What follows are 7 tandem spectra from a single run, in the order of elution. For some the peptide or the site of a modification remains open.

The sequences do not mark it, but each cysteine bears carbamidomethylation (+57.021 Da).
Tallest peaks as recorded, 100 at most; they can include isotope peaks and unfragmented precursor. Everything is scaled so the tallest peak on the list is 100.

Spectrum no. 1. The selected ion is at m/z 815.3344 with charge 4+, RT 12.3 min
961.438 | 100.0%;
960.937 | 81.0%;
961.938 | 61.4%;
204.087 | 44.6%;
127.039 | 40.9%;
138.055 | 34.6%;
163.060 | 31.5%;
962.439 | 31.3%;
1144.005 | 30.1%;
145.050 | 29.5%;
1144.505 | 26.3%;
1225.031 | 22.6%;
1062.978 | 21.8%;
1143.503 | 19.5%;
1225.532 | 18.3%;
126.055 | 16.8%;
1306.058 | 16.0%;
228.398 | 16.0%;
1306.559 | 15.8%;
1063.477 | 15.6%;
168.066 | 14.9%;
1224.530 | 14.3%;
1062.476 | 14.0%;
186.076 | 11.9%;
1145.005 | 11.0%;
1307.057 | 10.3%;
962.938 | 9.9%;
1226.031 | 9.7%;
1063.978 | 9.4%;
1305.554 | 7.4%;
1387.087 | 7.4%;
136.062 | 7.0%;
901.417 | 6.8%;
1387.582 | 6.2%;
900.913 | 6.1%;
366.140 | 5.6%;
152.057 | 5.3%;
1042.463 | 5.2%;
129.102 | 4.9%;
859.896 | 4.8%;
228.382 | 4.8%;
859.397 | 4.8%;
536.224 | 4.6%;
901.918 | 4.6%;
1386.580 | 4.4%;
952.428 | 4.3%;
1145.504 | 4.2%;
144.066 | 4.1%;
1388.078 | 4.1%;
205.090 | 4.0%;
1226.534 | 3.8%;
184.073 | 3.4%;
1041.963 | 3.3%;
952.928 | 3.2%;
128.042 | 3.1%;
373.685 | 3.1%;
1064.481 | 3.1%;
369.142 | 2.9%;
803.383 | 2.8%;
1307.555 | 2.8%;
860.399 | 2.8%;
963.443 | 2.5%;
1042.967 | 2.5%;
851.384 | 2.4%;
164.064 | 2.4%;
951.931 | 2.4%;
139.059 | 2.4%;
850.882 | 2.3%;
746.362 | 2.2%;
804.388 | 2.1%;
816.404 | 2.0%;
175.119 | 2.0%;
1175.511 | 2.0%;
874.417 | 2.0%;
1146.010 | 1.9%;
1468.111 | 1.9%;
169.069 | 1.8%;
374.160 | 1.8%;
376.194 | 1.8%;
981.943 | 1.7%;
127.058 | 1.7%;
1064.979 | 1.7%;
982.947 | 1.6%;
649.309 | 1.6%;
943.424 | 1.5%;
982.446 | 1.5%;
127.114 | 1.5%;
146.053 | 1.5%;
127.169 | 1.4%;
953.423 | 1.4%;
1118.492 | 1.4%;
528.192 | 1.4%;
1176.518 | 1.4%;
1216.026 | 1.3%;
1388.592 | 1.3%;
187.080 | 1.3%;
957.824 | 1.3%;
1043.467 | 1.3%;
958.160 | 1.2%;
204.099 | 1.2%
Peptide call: GCRPTN(HexNAc2Hex7)ASAGPLCSNR
Confidence in the match: 90%
Lower-ranked matches: none found
Precursor mass error: +0.5 ppm
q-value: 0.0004
Ions assigned:
| m/z | ion |
|---|---|
| 175.119 | y1 |
| 376.194 | y3 |
| 536.224 | y4 |
| 649.309 | y5 |
| 746.362 | y6 |
| 373.685 | y6 2+ |
| 803.383 | y7 |
| 874.417 | y8 |
| 374.160 | b3 |
| 138.055 | HexNAc fragment oxonium |
| 144.066 | HexNAc fragment oxonium |
| 168.066 | HexNAc-2H2O oxonium |
| 186.076 | HexNAc-H2O oxonium |
| 204.087 | HexNAc oxonium |
| 366.140 | HexHexNAc oxonium |
| 528.192 | Hex2HexNAc oxonium |
| 859.397 | Y0 2+ |
| 960.937 | Y1 2+ |
| 1062.476 | Y2 2+ |
| 1143.503 | Y3 2+ |
| 1224.530 | Y4 2+ |
| 1305.554 | Y5 2+ |
| 139.059 | HexNAc fragment oxonium 13C |
| 169.069 | HexNAc-2H2O oxonium 13C |
| 187.080 | HexNAc-H2O oxonium 13C |
| 205.090 | HexNAc oxonium 13C |
| 804.388 | y7 13C |
| 859.896 | Y0 2+ 13C |
| 860.399 | Y0 2+ 13C2 |
| 961.438 | Y1 2+ 13C |
| 961.938 | Y1 2+ 13C2 |
| 962.439 | Y1 2+ 13C3 |
| 1062.978 | Y2 2+ 13C |
| 1063.477 | Y2 2+ 13C2 |
| 1063.978 | Y2 2+ 13C3 |
| 1144.005 | Y3 2+ 13C |
| 1144.505 | Y3 2+ 13C2 |
| 1145.005 | Y3 2+ 13C3 |
| 1225.031 | Y4 2+ 13C |
| 1225.532 | Y4 2+ 13C2 |
| 1226.031 | Y4 2+ 13C3 |
| 1306.058 | Y5 2+ 13C |
| 1306.559 | Y5 2+ 13C2 |
| 1307.057 | Y5 2+ 13C3 |

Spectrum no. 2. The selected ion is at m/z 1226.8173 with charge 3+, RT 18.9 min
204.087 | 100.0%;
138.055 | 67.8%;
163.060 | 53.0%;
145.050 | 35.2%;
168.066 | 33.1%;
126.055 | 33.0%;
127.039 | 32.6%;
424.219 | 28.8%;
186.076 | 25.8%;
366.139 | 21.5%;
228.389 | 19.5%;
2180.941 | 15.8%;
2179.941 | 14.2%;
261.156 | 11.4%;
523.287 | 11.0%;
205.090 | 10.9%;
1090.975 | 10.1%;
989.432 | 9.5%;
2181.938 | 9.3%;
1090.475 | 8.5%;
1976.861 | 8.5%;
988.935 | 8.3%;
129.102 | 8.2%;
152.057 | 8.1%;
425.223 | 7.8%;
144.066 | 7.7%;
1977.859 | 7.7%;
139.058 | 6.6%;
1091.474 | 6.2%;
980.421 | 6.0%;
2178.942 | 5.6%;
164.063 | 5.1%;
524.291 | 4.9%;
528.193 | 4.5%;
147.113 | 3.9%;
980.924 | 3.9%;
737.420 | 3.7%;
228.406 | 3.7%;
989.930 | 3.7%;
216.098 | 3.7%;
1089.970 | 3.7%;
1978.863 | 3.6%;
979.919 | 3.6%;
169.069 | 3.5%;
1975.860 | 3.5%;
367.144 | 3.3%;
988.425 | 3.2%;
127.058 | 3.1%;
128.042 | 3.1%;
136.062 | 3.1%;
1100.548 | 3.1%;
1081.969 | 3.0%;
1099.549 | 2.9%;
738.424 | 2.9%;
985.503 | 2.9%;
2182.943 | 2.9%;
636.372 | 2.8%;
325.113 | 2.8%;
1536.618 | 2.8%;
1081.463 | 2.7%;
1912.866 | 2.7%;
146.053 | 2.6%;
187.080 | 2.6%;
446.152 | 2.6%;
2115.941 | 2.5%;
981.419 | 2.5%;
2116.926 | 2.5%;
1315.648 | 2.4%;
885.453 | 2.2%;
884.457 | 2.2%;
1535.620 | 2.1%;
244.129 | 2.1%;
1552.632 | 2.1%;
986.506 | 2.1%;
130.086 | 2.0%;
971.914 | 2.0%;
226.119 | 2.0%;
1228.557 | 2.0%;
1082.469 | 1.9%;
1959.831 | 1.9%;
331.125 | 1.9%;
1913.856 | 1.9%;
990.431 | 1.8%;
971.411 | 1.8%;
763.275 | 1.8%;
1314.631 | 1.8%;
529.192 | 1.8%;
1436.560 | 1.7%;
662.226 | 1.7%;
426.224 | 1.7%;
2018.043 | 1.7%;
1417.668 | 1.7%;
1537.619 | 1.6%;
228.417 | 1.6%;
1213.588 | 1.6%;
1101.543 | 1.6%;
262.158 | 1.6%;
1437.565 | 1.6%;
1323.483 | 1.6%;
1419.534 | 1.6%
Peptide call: TNDDSETN(HexNAc2Hex8)NTM(ox)TLVYNK
Confidence in the match: 90%
Lower-ranked matches: none found
Precursor mass error: +0.3 ppm
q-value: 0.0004
Ions assigned:
| m/z | ion |
|---|---|
| 147.113 | y1 |
| 261.156 | y2 |
| 424.219 | y3 |
| 523.287 | y4 |
| 636.372 | y5 |
| 737.420 | y6 |
| 884.457 | y7 |
| 985.503 | y8 |
| 1099.549 | y9 |
| 1213.588 | y10 |
| 1314.631 | y11 |
| 216.098 | b2 |
| 331.125 | b3 |
| 446.152 | b4 |
| 662.226 | b6 |
| 763.275 | b7 |
| 1552.632 | b14 |
| 129.102 | y1-H2O |
| 130.086 | y1-NH3 |
| 244.129 | y2-NH3 |
| 1436.560 | b13-NH3 |
| 1535.620 | b14-NH3 |
| 138.055 | HexNAc fragment oxonium |
| 144.066 | HexNAc fragment oxonium |
| 168.066 | HexNAc-2H2O oxonium |
| 186.076 | HexNAc-H2O oxonium |
| 204.087 | HexNAc oxonium |
| 366.139 | HexHexNAc oxonium |
| 528.193 | Hex2HexNAc oxonium |
| 988.425 | Y0 2+ |
| 1089.970 | Y1 2+ |
| 1975.860 | Y0 |
| 2178.942 | Y1 |
| 139.058 | HexNAc fragment oxonium 13C |
| 169.069 | HexNAc-2H2O oxonium 13C |
| 187.080 | HexNAc-H2O oxonium 13C |
| 205.090 | HexNAc oxonium 13C |
| 262.158 | y2 13C |
| 367.144 | HexHexNAc oxonium 13C |
| 425.223 | y3 13C |
| 426.224 | y3 13C2 |
| 524.291 | y4 13C |
| 529.192 | Hex2HexNAc oxonium 13C |
| 738.424 | y6 13C |
| 885.453 | y7 13C |
| 986.506 | y8 13C |
| 1090.475 | Y1 2+ 13C |
| 1090.975 | Y1 2+ 13C2 |
| 1091.474 | Y1 2+ 13C3 |
| 1100.548 | y9 13C |
| 1101.543 | y9 13C2 |
| 1437.565 | b13-NH3 13C |
| 1536.618 | b14-NH3 13C |
| 1537.619 | b14-NH3 13C2 |
| 2179.941 | Y1 13C |
| 2180.941 | Y1 13C2 |
| 2181.938 | Y1 13C3 |

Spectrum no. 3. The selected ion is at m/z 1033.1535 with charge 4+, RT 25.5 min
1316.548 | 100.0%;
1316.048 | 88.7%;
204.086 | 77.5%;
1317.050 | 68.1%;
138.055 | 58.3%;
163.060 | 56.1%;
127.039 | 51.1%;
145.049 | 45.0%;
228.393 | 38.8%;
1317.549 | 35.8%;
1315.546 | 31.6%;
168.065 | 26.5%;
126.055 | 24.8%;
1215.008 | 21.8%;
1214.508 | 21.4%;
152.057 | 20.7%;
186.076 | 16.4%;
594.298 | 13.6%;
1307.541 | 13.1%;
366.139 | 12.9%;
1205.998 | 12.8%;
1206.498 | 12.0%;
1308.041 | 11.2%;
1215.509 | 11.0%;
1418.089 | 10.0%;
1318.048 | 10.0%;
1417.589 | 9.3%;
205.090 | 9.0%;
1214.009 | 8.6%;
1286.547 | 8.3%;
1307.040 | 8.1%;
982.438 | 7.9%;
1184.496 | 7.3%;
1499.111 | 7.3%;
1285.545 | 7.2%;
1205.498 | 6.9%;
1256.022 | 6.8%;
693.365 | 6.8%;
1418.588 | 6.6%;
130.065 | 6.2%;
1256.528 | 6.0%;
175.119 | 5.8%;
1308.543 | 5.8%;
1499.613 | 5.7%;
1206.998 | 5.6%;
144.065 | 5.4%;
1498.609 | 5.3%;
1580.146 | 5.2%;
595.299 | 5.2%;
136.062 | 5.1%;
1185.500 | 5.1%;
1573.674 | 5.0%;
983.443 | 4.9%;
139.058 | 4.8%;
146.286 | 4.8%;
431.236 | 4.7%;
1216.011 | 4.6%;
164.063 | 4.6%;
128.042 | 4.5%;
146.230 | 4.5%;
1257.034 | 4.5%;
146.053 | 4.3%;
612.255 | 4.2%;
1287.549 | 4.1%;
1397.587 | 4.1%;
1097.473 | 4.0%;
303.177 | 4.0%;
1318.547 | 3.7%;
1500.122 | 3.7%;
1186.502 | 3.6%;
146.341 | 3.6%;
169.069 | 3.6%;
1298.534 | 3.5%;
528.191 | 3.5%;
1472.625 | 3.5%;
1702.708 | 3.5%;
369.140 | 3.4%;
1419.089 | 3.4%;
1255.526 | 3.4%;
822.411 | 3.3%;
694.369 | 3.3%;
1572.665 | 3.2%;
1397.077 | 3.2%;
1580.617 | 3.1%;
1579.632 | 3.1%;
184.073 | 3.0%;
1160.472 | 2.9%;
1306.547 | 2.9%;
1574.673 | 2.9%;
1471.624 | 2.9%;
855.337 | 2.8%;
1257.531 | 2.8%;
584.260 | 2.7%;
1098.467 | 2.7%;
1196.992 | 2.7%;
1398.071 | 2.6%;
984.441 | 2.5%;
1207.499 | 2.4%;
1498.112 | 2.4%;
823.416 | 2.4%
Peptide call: VCTNHN(HexNAc2Hex8)ETWTSDCEVYQQR
Confidence in the match: 90%
Lower-ranked matches: none found
Precursor mass error: +0.5 ppm
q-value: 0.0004
Ions assigned:
| m/z | ion |
|---|---|
| 175.119 | y1 |
| 303.177 | y2 |
| 431.236 | y3 |
| 594.298 | y4 |
| 693.365 | y5 |
| 822.411 | y6 |
| 982.438 | y7 |
| 1097.473 | y8 |
| 1184.496 | y9 |
| 1285.545 | y10 |
| 1471.624 | y11 |
| 1572.665 | y12 |
| 612.255 | b5 |
| 855.337 | b7 |
| 584.260 | a5 |
| 138.055 | HexNAc fragment oxonium |
| 144.065 | HexNAc fragment oxonium |
| 168.065 | HexNAc-2H2O oxonium |
| 186.076 | HexNAc-H2O oxonium |
| 204.086 | HexNAc oxonium |
| 366.139 | HexHexNAc oxonium |
| 528.191 | Hex2HexNAc oxonium |
| 1214.009 | Y0 2+ |
| 1315.546 | Y1 2+ |
| 1498.112 | Y3 2+ |
| 139.058 | HexNAc fragment oxonium 13C |
| 169.069 | HexNAc-2H2O oxonium 13C |
| 205.090 | HexNAc oxonium 13C |
| 595.299 | y4 13C |
| 694.369 | y5 13C |
| 823.416 | y6 13C |
| 983.443 | y7 13C |
| 984.441 | y7 13C2 |
| 1098.467 | y8 13C |
| 1185.500 | y9 13C |
| 1186.502 | y9 13C2 |
| 1214.508 | Y0 2+ 13C |
| 1215.008 | Y0 2+ 13C2 |
| 1215.509 | Y0 2+ 13C3 |
| 1286.547 | y10 13C |
| 1287.549 | y10 13C2 |
| 1316.048 | Y1 2+ 13C |
| 1316.548 | Y1 2+ 13C2 |
| 1317.050 | Y1 2+ 13C3 |
| 1472.625 | y11 13C |
| 1498.609 | Y3 2+ 13C |
| 1499.111 | Y3 2+ 13C2 |
| 1499.613 | Y3 2+ 13C3 |
| 1573.674 | y12 13C |
| 1574.673 | y12 13C2 |

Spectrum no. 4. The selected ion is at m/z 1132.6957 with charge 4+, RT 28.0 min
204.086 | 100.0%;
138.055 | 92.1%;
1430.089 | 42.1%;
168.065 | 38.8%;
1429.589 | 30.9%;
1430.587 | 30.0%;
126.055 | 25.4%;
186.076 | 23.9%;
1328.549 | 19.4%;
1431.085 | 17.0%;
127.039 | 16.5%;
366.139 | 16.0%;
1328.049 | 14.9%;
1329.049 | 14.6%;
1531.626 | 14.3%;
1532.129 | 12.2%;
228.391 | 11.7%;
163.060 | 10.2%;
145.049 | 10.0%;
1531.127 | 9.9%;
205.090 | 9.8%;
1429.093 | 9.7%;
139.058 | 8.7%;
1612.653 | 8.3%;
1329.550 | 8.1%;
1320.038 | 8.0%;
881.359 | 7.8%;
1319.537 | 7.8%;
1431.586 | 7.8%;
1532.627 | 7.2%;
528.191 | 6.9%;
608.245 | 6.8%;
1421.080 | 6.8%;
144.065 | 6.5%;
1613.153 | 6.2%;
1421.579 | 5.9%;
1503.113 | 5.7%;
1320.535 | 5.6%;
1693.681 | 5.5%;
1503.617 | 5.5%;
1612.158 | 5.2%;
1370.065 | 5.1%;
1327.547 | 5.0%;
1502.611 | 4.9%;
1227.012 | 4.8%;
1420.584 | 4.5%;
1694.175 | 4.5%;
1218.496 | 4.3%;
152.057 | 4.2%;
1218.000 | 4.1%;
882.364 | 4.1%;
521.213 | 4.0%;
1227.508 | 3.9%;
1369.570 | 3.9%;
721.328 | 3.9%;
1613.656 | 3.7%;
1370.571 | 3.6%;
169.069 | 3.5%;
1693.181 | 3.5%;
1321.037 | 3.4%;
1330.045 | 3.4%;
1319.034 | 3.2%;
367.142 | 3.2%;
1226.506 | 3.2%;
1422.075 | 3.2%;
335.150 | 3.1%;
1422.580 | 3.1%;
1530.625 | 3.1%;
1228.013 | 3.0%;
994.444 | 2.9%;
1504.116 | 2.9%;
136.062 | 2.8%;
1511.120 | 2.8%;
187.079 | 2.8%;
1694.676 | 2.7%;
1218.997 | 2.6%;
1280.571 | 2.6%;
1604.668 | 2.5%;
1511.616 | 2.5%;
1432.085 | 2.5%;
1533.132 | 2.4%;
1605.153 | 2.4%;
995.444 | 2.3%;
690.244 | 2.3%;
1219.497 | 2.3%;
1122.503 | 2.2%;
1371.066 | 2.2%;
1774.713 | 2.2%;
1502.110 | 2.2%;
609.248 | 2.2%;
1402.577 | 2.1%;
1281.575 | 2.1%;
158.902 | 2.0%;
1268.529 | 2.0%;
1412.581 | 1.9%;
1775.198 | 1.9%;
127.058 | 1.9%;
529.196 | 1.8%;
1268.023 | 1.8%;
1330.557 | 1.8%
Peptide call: AMPNHTMCNNGTQLCLSGECR, glycosylated (about 2077 Da of glycan, composition uncertain)
Confidence in the match: 90%
Lower-ranked matches: none found
Ions assigned:
| m/z | ion |
|---|---|
| 335.150 | y2 |
| 521.213 | y4 |
| 608.245 | y5 |
| 721.328 | y6 |
| 881.359 | y7 |
| 994.444 | y8 |
| 1122.503 | y9 |
| 1280.571 | y11 |
| 138.055 | HexNAc fragment oxonium |
| 144.065 | HexNAc fragment oxonium |
| 168.065 | HexNAc-2H2O oxonium |
| 186.076 | HexNAc-H2O oxonium |
| 204.086 | HexNAc oxonium |
| 366.139 | HexHexNAc oxonium |
| 528.191 | Hex2HexNAc oxonium |
| 1327.547 | Y1 2+ |
| 1429.093 | Y2 2+ |
| 1502.110 | Y2+Fuc 2+ |
| 139.058 | HexNAc fragment oxonium 13C |
| 169.069 | HexNAc-2H2O oxonium 13C |
| 187.079 | HexNAc-H2O oxonium 13C |
| 205.090 | HexNAc oxonium 13C |
| 367.142 | HexHexNAc oxonium 13C |
| 529.196 | Hex2HexNAc oxonium 13C |
| 609.248 | y5 13C |
| 882.364 | y7 13C |
| 995.444 | y8 13C |
| 1281.575 | y11 13C |
| 1328.049 | Y1 2+ 13C |
| 1328.549 | Y1 2+ 13C2 |
| 1329.049 | Y1 2+ 13C3 |
| 1429.589 | Y2 2+ 13C |
| 1430.089 | Y2 2+ 13C2 |
| 1430.587 | Y2 2+ 13C3 |
| 1502.611 | Y2+Fuc 2+ 13C |
| 1503.113 | Y2+Fuc 2+ 13C2 |
| 1503.617 | Y2+Fuc 2+ 13C3 |

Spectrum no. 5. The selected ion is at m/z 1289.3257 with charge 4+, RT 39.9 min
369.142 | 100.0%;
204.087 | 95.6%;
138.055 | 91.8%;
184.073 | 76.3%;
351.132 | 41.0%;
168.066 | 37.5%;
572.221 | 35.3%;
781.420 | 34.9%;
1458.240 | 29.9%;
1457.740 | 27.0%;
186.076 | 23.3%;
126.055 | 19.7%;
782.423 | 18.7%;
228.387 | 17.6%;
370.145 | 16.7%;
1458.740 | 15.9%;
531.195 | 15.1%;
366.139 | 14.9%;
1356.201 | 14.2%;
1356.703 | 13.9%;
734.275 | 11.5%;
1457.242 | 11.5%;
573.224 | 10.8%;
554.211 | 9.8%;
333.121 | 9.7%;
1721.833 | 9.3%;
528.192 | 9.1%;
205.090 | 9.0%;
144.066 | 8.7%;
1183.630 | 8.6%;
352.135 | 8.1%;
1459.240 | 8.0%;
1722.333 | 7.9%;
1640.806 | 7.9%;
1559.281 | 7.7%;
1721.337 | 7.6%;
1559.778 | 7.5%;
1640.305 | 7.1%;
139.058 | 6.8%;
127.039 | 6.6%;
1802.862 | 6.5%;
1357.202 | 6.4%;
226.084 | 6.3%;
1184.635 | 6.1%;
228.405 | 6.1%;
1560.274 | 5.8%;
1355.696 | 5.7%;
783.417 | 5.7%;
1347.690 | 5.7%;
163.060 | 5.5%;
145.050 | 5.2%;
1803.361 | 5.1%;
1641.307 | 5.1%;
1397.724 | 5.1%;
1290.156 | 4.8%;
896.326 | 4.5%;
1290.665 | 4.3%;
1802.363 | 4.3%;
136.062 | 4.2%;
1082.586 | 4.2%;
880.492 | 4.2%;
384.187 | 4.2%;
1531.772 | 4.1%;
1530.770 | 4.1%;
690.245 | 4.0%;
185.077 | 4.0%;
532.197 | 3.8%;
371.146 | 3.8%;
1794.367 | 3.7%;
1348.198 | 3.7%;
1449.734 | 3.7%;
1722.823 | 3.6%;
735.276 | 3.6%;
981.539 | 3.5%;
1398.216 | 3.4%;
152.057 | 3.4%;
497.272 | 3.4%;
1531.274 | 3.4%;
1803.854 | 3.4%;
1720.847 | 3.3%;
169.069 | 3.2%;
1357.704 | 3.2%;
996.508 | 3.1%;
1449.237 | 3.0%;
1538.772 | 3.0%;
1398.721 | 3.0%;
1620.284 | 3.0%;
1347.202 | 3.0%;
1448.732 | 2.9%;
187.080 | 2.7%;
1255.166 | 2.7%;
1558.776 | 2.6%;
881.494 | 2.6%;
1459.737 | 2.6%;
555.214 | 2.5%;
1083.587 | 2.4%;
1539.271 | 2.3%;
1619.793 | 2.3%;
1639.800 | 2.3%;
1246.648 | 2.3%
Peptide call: SPAQLSQANVTNITTTVPGHTLEK, glycosylated (about 2645 Da of glycan, composition uncertain), taking the precursor as the M+2 isotope peak
Confidence in the match: 90%
Lower-ranked matches: none found
Ions assigned:
| m/z | ion |
|---|---|
| 781.420 | y7 |
| 880.492 | y8 |
| 981.539 | y9 |
| 1082.586 | y10 |
| 1183.630 | y11 |
| 384.187 | b4 |
| 497.272 | b5 |
| 996.508 | b10 |
| 138.055 | HexNAc fragment oxonium |
| 144.066 | HexNAc fragment oxonium |
| 168.066 | HexNAc-2H2O oxonium |
| 186.076 | HexNAc-H2O oxonium |
| 204.087 | HexNAc oxonium |
| 366.139 | HexHexNAc oxonium |
| 528.192 | Hex2HexNAc oxonium |
| 1355.696 | Y1 2+ |
| 1457.242 | Y2 2+ |
| 139.058 | HexNAc fragment oxonium 13C |
| 169.069 | HexNAc-2H2O oxonium 13C |
| 187.080 | HexNAc-H2O oxonium 13C |
| 205.090 | HexNAc oxonium 13C |
| 782.423 | y7 13C |
| 881.494 | y8 13C |
| 1083.587 | y10 13C |
| 1184.635 | y11 13C |
| 1356.201 | Y1 2+ 13C |
| 1356.703 | Y1 2+ 13C2 |
| 1357.202 | Y1 2+ 13C3 |
| 1457.740 | Y2 2+ 13C |
| 1458.240 | Y2 2+ 13C2 |
| 1458.740 | Y2 2+ 13C3 |

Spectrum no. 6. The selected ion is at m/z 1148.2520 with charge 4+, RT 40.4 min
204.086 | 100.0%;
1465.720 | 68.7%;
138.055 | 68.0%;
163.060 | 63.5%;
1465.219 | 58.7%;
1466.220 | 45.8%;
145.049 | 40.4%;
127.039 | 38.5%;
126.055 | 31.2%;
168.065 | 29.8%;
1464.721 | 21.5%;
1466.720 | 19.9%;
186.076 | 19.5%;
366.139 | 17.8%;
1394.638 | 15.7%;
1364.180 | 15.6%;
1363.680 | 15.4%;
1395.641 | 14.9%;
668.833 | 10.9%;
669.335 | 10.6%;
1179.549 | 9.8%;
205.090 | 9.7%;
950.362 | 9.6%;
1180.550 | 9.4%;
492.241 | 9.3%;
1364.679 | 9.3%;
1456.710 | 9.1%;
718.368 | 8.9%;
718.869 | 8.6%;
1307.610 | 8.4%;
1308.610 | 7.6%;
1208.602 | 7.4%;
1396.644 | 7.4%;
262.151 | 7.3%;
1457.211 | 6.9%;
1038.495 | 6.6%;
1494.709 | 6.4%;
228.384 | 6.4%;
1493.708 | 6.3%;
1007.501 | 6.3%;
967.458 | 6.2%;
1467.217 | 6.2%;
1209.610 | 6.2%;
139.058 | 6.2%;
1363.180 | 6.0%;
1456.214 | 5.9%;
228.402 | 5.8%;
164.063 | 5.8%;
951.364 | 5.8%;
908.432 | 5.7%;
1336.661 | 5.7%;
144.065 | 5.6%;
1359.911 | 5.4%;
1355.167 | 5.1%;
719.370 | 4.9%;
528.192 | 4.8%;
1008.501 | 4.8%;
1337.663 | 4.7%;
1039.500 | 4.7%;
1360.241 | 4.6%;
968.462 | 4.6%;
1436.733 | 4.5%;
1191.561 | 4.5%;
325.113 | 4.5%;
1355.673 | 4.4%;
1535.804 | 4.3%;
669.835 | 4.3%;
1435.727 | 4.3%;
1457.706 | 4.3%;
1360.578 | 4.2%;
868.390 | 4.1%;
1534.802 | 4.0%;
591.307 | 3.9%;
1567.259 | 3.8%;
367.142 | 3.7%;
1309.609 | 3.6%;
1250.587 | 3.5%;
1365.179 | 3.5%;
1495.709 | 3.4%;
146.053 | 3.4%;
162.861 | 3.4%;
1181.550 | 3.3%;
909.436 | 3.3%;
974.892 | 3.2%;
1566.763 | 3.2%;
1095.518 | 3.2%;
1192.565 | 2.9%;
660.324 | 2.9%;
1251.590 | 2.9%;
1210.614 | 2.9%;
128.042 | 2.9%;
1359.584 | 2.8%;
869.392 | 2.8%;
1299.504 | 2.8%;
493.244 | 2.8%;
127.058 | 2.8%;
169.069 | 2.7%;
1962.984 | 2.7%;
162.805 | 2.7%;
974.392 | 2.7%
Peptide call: TSISNNNHVAGLQVVSGAGDVN(HexNAc2Hex9)VTESR
Confidence in the match: 90%
Lower-ranked matches: none found
Precursor mass error: +0.4 ppm
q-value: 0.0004
Ions assigned:
| m/z | ion |
|---|---|
| 262.151 | y2 |
| 492.241 | y4 |
| 591.307 | y5 |
| 1191.561 | y12 |
| 868.390 | b8 |
| 967.458 | b9 |
| 1038.495 | b10 |
| 1095.518 | b11 |
| 1208.602 | b12 |
| 1336.661 | b13 |
| 668.833 | b13 2+ |
| 1435.727 | b14 |
| 718.368 | b14 2+ |
| 1534.802 | b15 |
| 660.324 | b13-NH3 2+ |
| 138.055 | HexNAc fragment oxonium |
| 144.065 | HexNAc fragment oxonium |
| 168.065 | HexNAc-2H2O oxonium |
| 186.076 | HexNAc-H2O oxonium |
| 204.086 | HexNAc oxonium |
| 366.139 | HexHexNAc oxonium |
| 528.192 | Hex2HexNAc oxonium |
| 1363.180 | Y0 2+ |
| 1464.721 | Y1 2+ |
| 139.058 | HexNAc fragment oxonium 13C |
| 169.069 | HexNAc-2H2O oxonium 13C |
| 205.090 | HexNAc oxonium 13C |
| 367.142 | HexHexNAc oxonium 13C |
| 493.244 | y4 13C |
| 669.335 | b13 2+ 13C |
| 669.835 | b13 2+ 13C2 |
| 718.869 | b14 2+ 13C |
| 719.370 | b14 2+ 13C2 |
| 869.392 | b8 13C |
| 968.462 | b9 13C |
| 1039.500 | b10 13C |
| 1192.565 | y12 13C |
| 1209.610 | b12 13C |
| 1210.614 | b12 13C2 |
| 1337.663 | b13 13C |
| 1363.680 | Y0 2+ 13C |
| 1364.180 | Y0 2+ 13C2 |
| 1364.679 | Y0 2+ 13C3 |
| 1436.733 | b14 13C |
| 1465.219 | Y1 2+ 13C |
| 1465.720 | Y1 2+ 13C2 |
| 1466.220 | Y1 2+ 13C3 |
| 1535.804 | b15 13C |

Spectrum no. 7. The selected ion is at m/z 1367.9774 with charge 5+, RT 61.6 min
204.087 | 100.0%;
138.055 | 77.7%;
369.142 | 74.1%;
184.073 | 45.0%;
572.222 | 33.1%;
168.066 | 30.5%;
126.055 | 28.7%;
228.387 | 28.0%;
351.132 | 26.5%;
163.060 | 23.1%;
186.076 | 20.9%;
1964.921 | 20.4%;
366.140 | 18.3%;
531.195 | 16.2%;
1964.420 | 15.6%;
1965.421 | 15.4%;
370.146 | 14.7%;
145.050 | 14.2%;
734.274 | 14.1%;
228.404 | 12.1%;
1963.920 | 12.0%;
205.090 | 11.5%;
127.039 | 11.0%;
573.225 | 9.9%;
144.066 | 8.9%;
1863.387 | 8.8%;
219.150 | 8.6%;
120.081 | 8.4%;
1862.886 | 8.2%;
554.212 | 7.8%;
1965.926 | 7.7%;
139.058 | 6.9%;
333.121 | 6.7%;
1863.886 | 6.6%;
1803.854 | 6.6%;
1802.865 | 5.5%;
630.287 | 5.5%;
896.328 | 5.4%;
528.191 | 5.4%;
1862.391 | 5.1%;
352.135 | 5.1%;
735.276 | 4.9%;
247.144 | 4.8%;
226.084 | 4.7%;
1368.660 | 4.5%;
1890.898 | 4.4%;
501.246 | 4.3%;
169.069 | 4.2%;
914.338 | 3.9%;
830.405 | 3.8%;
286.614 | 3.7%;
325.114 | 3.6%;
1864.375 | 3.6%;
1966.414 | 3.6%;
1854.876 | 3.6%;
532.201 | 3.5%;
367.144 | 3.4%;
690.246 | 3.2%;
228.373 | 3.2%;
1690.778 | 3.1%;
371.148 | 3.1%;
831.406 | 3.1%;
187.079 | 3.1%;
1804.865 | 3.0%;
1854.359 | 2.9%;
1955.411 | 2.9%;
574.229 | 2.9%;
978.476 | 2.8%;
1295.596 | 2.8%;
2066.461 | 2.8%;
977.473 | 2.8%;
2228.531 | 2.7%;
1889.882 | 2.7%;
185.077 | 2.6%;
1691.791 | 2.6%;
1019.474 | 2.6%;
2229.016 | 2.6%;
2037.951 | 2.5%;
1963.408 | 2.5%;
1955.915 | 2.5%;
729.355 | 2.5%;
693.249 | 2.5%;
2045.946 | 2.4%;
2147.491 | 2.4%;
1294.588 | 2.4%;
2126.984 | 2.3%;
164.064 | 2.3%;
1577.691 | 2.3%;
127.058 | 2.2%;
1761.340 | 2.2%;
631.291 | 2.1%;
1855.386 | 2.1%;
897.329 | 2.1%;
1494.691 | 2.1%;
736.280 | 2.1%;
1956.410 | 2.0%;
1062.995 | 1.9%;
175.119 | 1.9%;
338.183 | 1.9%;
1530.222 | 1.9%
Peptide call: none found

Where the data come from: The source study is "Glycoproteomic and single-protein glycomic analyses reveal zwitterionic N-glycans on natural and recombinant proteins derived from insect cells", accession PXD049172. Organisms in this study: Spodoptera frugiperda and Trichoplusia ni. Qualitative glycoproteomic survey of the native N-glycoproteome of insect cell lines used for recombinant protein production, looking for non-human glycan features such as phosphorylcholine and glucuronic acid. Whole-cell tryptic digests were enriched for glycopeptides by ion-pairing HILIC, and individual fractions were analysed by LC-MS/MS. These runs are fractions of a single pooled Sf9 sample. Sample details: strain: Sf9; material: whole cell lysate; medium: IPL-41 medium without additives; time: 4 days; extract: tryptic glycopeptides, IP-HILIC enriched; fraction: IP-HILIC fraction 39. The proteins underwent trypsin digestion. Acquisition instrument: Orbitrap Exploris 480.